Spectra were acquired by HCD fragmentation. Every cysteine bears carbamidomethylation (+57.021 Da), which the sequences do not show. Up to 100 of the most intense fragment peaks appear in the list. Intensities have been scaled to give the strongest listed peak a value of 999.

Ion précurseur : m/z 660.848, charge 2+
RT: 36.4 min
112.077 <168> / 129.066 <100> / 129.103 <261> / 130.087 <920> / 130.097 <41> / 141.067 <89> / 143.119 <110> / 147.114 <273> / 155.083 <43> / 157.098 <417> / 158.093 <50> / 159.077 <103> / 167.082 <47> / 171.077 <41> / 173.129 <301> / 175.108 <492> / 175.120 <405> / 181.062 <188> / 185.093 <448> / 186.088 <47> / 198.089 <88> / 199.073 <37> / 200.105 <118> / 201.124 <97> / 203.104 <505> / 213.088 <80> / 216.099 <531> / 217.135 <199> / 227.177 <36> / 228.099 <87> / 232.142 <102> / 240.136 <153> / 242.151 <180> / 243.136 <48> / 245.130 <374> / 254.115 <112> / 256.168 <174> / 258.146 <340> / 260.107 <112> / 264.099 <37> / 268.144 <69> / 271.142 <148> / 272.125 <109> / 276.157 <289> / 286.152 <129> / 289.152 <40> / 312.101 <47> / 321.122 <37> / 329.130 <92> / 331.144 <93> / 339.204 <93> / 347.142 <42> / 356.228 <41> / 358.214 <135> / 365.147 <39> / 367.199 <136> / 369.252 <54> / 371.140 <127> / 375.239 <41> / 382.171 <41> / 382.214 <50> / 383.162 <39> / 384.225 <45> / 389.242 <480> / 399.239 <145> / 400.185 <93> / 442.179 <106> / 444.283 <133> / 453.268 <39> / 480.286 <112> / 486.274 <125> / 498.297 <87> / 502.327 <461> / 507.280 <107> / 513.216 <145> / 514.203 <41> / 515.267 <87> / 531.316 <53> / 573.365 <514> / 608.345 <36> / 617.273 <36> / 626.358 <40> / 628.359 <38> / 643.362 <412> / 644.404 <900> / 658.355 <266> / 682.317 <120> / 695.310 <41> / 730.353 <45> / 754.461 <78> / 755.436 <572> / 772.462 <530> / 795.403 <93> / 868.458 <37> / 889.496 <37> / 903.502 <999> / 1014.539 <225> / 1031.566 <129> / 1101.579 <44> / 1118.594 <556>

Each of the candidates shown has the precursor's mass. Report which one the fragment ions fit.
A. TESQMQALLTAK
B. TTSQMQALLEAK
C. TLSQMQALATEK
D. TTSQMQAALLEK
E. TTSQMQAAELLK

D, sequence TTSQMQAALLEK. b and y ions with a match: 1 for A, 8 for B, 2 for C, 11 for D and 9 for E.

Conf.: 0.99
Peaks accounted for: 147.114 (y1+), 276.157 (y2+), 389.242 (y3+), 502.327 (y4+), 573.365 (y5+), 644.404 (y6+), 772.462 (y7+), 903.502 (y8+), 1031.566 (y9+), 1118.594 (y10+), 203.104 (b2+), 129.103 (y1-H2O+), 130.087 (y1-NH3+), 258.146 (y2-H2O+), 755.436 (y7-NH3+), 1014.539 (y9-NH3+), 507.280 (y9-H2O++), 185.093 (b2-H2O+), 272.125 (b3-H2O+), 400.185 (b4-H2O+), 175.108 (a2+), 198.089 (internal SQ-H2O), 200.105 (internal QA), 216.099 (internal SQ), 227.177 (internal LL), 243.136 (internal LE), 256.168 (internal AAL), 260.107 (internal QM), 271.142 (internal QAA), 329.130 (internal SQM-H2O), 331.144 (internal MQA), 347.142 (internal SQM), 369.252 (internal AALL), 384.225 (internal QAAL)